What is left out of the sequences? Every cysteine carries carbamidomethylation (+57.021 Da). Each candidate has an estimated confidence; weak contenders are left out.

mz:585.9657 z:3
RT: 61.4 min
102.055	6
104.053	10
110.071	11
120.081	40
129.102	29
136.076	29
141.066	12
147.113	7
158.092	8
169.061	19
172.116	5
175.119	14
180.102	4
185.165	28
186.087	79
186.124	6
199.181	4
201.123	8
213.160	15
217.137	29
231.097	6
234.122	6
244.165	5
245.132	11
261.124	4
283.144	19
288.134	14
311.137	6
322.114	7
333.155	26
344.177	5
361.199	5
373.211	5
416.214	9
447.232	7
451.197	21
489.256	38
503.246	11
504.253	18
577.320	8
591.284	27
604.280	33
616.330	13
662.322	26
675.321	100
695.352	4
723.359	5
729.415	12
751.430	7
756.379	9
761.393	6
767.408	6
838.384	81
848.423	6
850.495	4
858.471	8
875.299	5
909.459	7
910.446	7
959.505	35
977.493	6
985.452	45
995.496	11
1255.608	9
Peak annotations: 175.119 y1 +R, 447.232 y5, 504.253 y6 +G, 591.284 y7 +S, 662.322 y8 +A, 848.423 y10 +SV, 1255.608 y13 +PYF, 756.379 y16++ +AGK, 245.132 b2 +ML, 995.496 b9, 158.092 y1-NH3, 977.493 b9-H2O, 217.137 a2, 104.053 imm. M, 120.081 imm. F, 136.076 imm. Y
Peptide call: MLAGKPYFSVASGGGTGR
Match probability: 99%
Lower-ranked matches: none
Theoretical neutral mass: 1754.8774 Da
Precursor mass error: -1.2 ppm
Share of listed intensity explained: 24%
Bond coverage: 9 of 17
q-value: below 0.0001
Observed mass: 1754.875 Da
Order not shown by the fragments: M1-L2, A3-K5, P6-F8, G14-G17
Probable second peptide in the scan: ANFYADGAWR [z=2] - 186.087 b2, 333.155 b3, 361.199 y2, 489.256 y4, 604.280 y5, 675.321 y6, 838.384 y7, 985.452 y8

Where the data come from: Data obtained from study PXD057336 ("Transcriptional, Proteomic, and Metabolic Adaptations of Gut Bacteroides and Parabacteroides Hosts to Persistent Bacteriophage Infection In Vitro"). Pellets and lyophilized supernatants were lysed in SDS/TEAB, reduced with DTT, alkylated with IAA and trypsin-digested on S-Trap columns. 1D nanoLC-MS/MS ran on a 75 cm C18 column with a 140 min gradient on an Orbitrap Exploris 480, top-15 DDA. Digestion: trypsin. Instrument: Orbitrap Exploris 480; fragmentation: HCD.